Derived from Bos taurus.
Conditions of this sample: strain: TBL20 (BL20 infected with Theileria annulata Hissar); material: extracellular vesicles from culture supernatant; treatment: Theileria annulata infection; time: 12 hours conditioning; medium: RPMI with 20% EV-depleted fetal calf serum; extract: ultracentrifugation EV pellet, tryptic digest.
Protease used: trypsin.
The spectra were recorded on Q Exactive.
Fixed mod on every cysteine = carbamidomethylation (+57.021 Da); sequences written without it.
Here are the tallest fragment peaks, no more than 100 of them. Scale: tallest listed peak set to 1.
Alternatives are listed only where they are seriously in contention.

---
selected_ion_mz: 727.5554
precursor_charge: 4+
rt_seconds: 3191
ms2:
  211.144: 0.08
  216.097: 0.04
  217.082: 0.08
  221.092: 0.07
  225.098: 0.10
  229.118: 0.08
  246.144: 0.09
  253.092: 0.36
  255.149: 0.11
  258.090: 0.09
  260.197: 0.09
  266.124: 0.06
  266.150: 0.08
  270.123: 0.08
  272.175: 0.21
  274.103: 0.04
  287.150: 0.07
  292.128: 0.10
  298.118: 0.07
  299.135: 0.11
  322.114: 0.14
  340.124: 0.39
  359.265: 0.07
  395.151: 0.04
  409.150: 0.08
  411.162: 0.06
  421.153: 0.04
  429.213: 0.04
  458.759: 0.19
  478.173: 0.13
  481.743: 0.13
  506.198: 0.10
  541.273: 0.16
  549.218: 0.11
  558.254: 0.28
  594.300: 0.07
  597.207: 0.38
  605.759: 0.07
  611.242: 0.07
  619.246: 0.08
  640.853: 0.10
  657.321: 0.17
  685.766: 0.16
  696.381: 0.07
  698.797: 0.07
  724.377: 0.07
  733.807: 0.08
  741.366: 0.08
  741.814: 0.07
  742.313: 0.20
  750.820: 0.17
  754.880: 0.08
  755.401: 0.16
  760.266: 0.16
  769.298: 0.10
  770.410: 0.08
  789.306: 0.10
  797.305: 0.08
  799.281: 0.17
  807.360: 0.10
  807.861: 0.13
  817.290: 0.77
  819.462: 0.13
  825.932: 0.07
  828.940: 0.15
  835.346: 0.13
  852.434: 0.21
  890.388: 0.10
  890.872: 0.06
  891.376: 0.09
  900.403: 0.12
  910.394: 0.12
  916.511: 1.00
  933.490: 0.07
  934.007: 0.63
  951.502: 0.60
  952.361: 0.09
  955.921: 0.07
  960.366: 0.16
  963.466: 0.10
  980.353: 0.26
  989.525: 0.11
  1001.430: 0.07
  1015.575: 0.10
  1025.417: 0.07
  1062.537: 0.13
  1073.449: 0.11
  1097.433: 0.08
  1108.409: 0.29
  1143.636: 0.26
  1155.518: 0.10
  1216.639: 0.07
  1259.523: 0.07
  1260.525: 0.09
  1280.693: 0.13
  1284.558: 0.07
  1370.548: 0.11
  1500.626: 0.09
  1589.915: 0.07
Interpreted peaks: 246.144 y2 +NL; 541.273 y5 +HSA; 890.388 y8 +DAY; 1155.518 y10 +HQ; 1284.558 y11 +E; 1500.626 y13 +SE; 750.820 y13^2+; 807.360 y14^2+ +L; 900.403 y15^2+ +W; 253.092 b2 +DH; 340.124 b3 +S; 597.207 b5 +PC; 760.266 b6 +Y; 817.290 b7 +G; 409.150 b7^2+; 980.353 b8 +Y; 1108.409 b9 +Q; 835.346 b20^3+; 229.118 y2-17; 1001.430 y9-17; 698.797 y12-17^2+; 741.814 y13-18^2+; 742.313 y13-17^2+; 955.921 y16-17^2+; 322.114 b3-18; 799.281 b7-18; 225.098 a2; 952.361 a8; 421.153 PCY internal; 478.173 PCYG internal; 769.298 PCYGYQ internal; 807.861 y14^2+ 13C
Best hit: DHSPCYGYQWLSEEHQDAYHSANL - 0.99
Molecular formula: C127H171N35O43S | Calculated monoisotopic mass: 2906.1991 Da | Intensity explained: 38% | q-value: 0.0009 | From protein: Alpha-2-macroglobulin (A2M, Q7SIH1) | Protein positions: 427-450 | Protein's organism: Bos taurus | Observed mass: 2906.192 Da | Stretches of unproven order: D1-H2, P4-C5, S12-E13, H15-Q16, D17-Y19, S21-A22, N23-L24